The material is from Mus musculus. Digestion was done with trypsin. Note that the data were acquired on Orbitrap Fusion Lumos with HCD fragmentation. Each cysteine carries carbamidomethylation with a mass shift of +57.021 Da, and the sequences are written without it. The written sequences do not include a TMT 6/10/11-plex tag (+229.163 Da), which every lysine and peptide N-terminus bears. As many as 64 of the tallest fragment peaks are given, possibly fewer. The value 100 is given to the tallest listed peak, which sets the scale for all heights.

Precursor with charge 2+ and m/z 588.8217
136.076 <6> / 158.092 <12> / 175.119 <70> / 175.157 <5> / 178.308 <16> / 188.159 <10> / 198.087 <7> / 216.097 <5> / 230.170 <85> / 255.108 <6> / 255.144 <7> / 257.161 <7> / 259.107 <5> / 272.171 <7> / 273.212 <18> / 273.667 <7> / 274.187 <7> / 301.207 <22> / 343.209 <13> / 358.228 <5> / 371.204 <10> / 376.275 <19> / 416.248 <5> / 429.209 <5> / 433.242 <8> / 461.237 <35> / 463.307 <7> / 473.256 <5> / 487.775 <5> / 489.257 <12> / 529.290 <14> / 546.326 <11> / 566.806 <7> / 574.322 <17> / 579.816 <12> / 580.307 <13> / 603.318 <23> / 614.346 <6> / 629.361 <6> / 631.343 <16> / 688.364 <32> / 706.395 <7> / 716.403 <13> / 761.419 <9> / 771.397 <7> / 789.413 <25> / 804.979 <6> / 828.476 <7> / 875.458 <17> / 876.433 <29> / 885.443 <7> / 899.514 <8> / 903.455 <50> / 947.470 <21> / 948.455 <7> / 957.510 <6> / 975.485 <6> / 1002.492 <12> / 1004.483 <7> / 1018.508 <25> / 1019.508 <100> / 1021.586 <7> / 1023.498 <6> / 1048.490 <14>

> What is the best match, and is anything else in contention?
ACIGGTNVR
Chance of being right: 99%

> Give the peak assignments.
- y1-NH3, 158.092
- y1, 175.119
- internal TN-H2O, 198.087
- internal TN, 216.097
- whole tag, 230.170
- y2-NH3, 257.161
- a1, 273.212
- y2, 274.187
- b1, 301.207
- y3-NH3, 371.204
- a2, 433.242
- b2, 461.237
- a3, 546.326
- b3, 574.322
- prec-H2O²⁺, 579.816
- prec-NH3²⁺, 580.307
- y6, 603.318
- b4, 631.343
- b5, 688.364
- y7, 716.403
- a6, 761.419
- b6-H2O, 771.397
- b6, 789.413
- a7, 875.458
- y8, 876.433
- b7-H2O, 885.443
- b7, 903.455

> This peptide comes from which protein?
Eukaryotic initiation factor 4A-I (Eif4a1, P60843), residues 133 to 141 (shared; other genes: 1).

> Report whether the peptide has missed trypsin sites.
None present.

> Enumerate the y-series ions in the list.
y1, y2, y6, y7 and y8.